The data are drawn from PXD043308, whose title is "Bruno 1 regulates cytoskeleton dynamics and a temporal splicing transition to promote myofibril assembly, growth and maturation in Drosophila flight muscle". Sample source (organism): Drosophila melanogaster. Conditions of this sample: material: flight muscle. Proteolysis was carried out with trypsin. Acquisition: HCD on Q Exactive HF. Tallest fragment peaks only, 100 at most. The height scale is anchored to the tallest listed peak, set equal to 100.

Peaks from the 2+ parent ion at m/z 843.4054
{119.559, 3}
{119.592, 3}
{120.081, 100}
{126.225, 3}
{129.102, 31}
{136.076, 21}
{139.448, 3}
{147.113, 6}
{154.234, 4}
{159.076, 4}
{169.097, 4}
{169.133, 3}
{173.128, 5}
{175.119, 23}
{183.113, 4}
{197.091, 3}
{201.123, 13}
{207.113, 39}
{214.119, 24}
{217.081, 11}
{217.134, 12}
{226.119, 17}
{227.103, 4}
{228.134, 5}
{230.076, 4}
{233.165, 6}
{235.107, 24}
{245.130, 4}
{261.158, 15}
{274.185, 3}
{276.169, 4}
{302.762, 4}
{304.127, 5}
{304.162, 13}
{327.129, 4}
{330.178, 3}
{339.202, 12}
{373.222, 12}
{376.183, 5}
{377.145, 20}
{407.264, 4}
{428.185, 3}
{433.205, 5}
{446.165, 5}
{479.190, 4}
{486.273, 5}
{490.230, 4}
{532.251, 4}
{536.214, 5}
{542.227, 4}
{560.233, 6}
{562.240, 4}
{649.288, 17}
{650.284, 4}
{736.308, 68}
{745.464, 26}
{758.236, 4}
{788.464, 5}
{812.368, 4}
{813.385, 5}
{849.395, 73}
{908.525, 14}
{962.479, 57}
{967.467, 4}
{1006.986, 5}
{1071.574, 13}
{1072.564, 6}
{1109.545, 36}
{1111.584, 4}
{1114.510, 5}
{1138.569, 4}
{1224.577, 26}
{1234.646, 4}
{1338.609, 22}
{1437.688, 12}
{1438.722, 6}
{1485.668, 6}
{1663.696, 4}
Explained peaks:
y1 +R: 175.119
y2 +E: 304.162
y3 +E: 433.205
y4 +E: 562.240
y5 +S: 649.288
y6 +S: 736.308
y7 +L: 849.395
y8 +L: 962.479
y9 +F: 1109.545
y10 +D: 1224.577
y11 +N: 1338.609
y12 +F: 1485.668
b2 +LS: 201.123
b2-H2O: 183.113
b3-H2O: 330.178
b5-NH3: 560.233
a2: 173.128
SF-CO internal: 207.113
SE internal: 217.081
ND internal: 230.076
FL-CO internal: 233.165
SF internal: 235.107
FL internal: 261.158
FND internal: 377.145
NDFL internal: 490.230
imm F: 120.081
First choice: LSFNDFLLSSEEER
How sure: 99%
Modifications: none
Molecular formula: C74H112N18O27
Precursor error: +1.1 ppm
Matched intensity: 62%
Source protein: Hydroxymethylglutaryl-CoA synthase (Hmgs, Q7K4Q9)
Protein positions: 269-282
Residues the ladder does not order: L1-S2